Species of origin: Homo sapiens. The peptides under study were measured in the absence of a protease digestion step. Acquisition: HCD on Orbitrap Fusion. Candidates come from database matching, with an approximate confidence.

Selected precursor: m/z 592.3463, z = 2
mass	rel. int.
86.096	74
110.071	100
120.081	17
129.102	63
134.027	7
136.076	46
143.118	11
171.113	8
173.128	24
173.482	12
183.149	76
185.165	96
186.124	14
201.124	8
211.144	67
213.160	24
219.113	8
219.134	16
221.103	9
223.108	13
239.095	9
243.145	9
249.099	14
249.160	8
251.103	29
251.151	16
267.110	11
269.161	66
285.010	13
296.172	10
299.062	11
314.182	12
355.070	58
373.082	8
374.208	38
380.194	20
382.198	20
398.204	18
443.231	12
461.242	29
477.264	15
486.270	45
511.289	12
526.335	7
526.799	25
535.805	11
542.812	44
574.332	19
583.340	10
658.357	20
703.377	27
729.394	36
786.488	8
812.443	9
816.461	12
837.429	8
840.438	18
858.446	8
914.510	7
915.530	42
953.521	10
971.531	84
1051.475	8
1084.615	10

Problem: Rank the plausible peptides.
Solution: VLGGKAFLEHL
Match confidence: near certain
Runners-up: none

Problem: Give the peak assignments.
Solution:
* 86.096 = Imm-L/I
* 110.071 = Imm-H
* 120.081 = Imm-F
* 143.118 = internal LG-CO
* 171.113 = internal LG
* 185.165 = a2
* 186.124 = internal GK
* 213.160 = b2
* 219.113 = internal AF
* 243.145 = internal GGK
* 249.099 = internal EH-H2O
* 251.151 = y2-H2O
* 267.110 = internal EH
* 269.161 = y2
* 314.182 = internal GGKA
* 380.194 = y3-H2O
* 398.204 = y3
* 461.242 = internal AFLE
* 477.264 = y9-H2O 2+
* 486.270 = y9 2+
* 511.289 = y4
* 526.335 = b6
* 526.799 = b10 2+
* 542.812 = y10 2+
* 583.340 = precursor-H2O 2+
* 658.357 = y5
* 729.394 = y6
* 786.488 = b8
* 914.510 = y8
* 915.530 = b9
* 953.521 = y9-H2O
* 971.531 = y9
* 1084.615 = y10

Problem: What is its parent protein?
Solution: Centrosomal protein of 76 kDa (CEP76, Q8TAP6), residues 112 to 122.

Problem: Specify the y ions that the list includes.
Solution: y2, y3, y4, y5, y6, y8, y9 and y10.

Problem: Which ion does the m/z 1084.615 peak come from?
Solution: What appears at m/z 1084.615 is y10, namely the last 10 residues (LGGKAFLEHL), charge 1+.

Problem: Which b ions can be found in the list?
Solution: b2, b6, b8, b9 and b10.